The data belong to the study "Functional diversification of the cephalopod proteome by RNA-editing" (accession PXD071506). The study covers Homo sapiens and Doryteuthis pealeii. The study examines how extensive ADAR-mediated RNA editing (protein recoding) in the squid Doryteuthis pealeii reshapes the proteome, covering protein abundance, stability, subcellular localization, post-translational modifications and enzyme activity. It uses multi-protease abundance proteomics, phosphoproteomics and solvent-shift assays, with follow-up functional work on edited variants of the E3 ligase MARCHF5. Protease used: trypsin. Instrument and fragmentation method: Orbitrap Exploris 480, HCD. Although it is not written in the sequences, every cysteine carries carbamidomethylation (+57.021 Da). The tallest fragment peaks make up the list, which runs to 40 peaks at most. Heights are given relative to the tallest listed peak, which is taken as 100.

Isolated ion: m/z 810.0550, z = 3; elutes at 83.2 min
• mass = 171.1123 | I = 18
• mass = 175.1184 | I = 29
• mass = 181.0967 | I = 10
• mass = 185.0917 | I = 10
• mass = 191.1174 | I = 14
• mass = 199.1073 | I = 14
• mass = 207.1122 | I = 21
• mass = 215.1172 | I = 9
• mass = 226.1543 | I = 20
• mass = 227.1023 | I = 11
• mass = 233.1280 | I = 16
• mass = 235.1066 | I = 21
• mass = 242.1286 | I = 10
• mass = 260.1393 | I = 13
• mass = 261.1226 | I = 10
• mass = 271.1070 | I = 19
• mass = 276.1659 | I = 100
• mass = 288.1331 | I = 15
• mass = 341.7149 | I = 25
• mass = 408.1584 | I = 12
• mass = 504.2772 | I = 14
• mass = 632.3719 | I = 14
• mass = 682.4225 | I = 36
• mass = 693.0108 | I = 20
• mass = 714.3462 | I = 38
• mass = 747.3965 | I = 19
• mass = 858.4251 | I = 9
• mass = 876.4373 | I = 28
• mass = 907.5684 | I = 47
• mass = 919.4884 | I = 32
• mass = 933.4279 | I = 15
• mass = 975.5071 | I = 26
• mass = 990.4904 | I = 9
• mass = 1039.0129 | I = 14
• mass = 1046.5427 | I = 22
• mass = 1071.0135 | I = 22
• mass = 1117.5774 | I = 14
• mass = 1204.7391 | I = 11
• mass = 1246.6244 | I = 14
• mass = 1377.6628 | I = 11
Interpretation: WTPYM(ox)KDIMEAAVEDKLDTR
Assignment confidence: 95%
Other candidates: WTPYMKDIM(ox)EAAVEDKLDTR 5%
Elemental formula: C106H166N26O35S2 | Monoisotopic mass: 2427.1450 Da | Backbone bonds with an ion: 12 of 19 | From protein: Sec1-like protein (O62547)
Assignments under the best match:
y1	175.1184
y2	276.1659
y4	504.2772
y5	632.3719
y6	747.3965
y7	876.4373
y8	975.5071
y9	1046.5427
y10	1117.5774
y11	1246.6244
y12	1377.6628
y18 2+	1071.0135
y18 3+	714.3462
b2	288.1331
y7-H2O	858.4251
y18-CH4SO 2+	1039.0129
a2	260.1393
int AV	171.1123
int TP-H2O	181.0967
int TP	199.1073
int PY-CO	233.1280
int PY	261.1226
int PYM(ox)	408.1584